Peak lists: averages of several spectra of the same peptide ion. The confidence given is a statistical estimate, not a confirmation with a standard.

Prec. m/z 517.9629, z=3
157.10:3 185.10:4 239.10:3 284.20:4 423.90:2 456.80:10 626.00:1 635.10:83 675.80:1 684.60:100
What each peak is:
* 684.60 = y13²⁺
* 635.10 = y12²⁺
* 456.80 = y13³⁺
* 185.10 = b2
* 284.20 = b3
* 157.10 = a2
* 423.90 = y12³⁺
Proposed sequence: AIVPSVLESIHTTGK
Confidence in the match: toss-up, 60%
Alternatives: none in contention

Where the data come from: Sample: Schizosaccharomyces pombe. Acquired with CID fragmentation. Fragment tolerance: 0.5 m/z.